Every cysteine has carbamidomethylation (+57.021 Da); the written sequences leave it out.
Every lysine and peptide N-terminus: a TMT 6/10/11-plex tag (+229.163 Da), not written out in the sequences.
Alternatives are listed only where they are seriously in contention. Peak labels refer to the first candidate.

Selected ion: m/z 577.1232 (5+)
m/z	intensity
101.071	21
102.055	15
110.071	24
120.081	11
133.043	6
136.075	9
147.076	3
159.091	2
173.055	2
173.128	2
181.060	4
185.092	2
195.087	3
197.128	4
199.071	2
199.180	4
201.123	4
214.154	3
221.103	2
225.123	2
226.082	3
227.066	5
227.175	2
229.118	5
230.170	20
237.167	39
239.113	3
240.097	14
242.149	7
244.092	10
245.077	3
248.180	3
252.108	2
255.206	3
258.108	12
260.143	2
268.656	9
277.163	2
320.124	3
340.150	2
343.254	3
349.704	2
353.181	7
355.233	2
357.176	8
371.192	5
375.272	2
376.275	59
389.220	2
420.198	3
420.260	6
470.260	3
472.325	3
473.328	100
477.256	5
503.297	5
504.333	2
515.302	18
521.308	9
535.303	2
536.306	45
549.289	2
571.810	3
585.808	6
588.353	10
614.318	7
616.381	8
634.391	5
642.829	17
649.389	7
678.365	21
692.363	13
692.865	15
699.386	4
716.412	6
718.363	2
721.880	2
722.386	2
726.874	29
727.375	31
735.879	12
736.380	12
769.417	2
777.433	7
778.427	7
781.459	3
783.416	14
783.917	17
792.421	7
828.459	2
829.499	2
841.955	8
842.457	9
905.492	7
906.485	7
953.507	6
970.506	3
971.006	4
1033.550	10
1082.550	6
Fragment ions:
y1: 376.28
y2: 473.33
y2^2: 237.17
y3: 588.35
y4: 716.41
y5: 829.50
b1: 343.25
b3: 515.30
b4: 678.37
b5: 777.43
b6: 905.49
b7: 1033.55
b8^2: 585.81
b9^2: 614.32
b10^2: 642.83
b11^2: 692.36
b12^2: 735.88
b13^2: 792.42
b14^2: 841.96
b15^2: 906.49
b16^2: 970.51
y4-NH3: 699.39
y4-H2O^2: 349.70
b12-H2O^2: 726.87
b13-H2O^2: 783.42
int. GD: 173.06
int. SL-CO: 173.13
int. HG: 195.09
int. LL-CO: 199.18
int. SL: 201.12
int. QL-CO: 214.15
int. LL: 227.18
int. VE: 229.12
int. EQ-H2O: 240.10
int. QL: 242.15
int. QD: 244.09
int. HGG: 252.11
int. EQ: 258.11
int. EQL-H2O: 353.18
int. QLL: 355.23
int. VEQ: 357.18
int. EQL: 371.19
int. LVEQ: 470.26
imm. Q: 101.07
imm. E: 102.06
imm. H: 110.07
imm. Y: 136.08
tag ion: 230.17
b11^2 iso1: 692.87
b12-H2O^2 iso1: 727.38
b12^2 iso1: 736.38
b13-H2O^2 iso1: 783.92
b14^2 iso1: 842.46
b16^2 iso1: 971.01
Best hit: IGDYVQQHGGVSLVEQLLQDPK (0.99)
Molecular formula: C123[13C]8H211N31[15N]2O39 | Precursor mass error: +1.6 ppm | Matched intensity: 76% | Cleavages seen: 20 of 21 | Organism: Mus musculus | Order taken from the database: G2-D3

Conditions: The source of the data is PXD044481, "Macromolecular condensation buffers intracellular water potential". This sample is of Mus musculus origin. Sample details: material: primary lung fibroblasts; tmt channels: control, hypoosmotic, hyperosmotic, low temperature, high temperature (duplicates) mixed in one run. The enzyme used for digestion was trypsin. MS2 spectra: HCD, acquired on Q Exactive.